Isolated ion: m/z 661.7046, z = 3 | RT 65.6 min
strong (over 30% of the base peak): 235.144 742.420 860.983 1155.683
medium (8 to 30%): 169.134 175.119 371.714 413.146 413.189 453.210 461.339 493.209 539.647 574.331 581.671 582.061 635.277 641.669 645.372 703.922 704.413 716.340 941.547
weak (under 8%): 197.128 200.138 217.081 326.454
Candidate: VYSEVHLTLAKPASVVNR, probability 0.90
PTMs: none
Elemental formula: C89H147N25O26
Calculated mass: 1982.0949 Da
Error: -1.5 ppm
Bonds covered: 7 of 17
Protein match: Synaptopodin (Synpo, Q8CC35)
Position in protein: 453-470
Order not fixed by the main ion series: V1-Y2, S3-L7, T8-L9, A10-K11, S14-N17
Peak assignments:
ion	m/z
y1	175.119
AK internal	200.138
SE internal	217.081
a2	235.144
y7++	371.714
SEVH internal	453.210
y5	574.331
y6	645.372
y7	742.420
y16++	860.983
y9	941.547
y11	1155.683

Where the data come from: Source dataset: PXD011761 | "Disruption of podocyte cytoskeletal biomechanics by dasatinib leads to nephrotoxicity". The sample was sourced from Mus musculus. The protease here was trypsin. Run on Q Exactive.